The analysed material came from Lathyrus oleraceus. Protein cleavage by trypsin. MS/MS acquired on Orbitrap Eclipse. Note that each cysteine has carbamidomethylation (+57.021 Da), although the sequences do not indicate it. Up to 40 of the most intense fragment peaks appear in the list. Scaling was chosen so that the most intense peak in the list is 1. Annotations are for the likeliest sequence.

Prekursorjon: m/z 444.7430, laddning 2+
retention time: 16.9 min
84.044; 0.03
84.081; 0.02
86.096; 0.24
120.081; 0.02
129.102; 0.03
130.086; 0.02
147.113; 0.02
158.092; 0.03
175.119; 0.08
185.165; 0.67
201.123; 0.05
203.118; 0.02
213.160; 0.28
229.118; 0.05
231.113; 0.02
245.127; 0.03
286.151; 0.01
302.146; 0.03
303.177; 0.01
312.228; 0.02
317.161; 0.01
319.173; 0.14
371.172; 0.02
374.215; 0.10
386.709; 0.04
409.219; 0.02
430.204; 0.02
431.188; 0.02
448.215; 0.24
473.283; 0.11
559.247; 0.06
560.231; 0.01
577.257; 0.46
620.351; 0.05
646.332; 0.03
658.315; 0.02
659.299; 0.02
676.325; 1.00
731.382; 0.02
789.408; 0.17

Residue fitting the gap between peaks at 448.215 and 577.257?
The gap amounts to 129.042; the matching residue is glutamate (E) at residue mass 129.043.

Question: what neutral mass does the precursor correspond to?
The neutral mass is 887.471 Da, from (m/z − 1.00728) × 2.

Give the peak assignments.
84.04 imm. E-H2O, 86.10 imm. L/I, 158.09 y1-NH3, 175.12 y1, 185.17 a2, 201.12 internal-VE-CO, 213.16 b2, 229.12 internal-VE, 245.13 y2-NH3, 302.15 y3-NH3, 312.23 b3, 319.17 y3, 430.20 y4-H2O, 431.19 y4-NH3, 448.22 y4, 559.25 y5-H2O, 560.23 y5-NH3, 577.26 y5, 658.32 y6-H2O, 659.30 y6-NH3, 676.33 y6, 789.41 y7

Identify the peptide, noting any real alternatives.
{"VLVEEGSR": 0.99}

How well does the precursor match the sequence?
Compared with the calculated m/z (444.7429), the error amounts to +0.2 ppm.

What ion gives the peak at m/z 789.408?
m/z 789.408 is y7: the last 7 residues (LVEEGSR), charge 1+.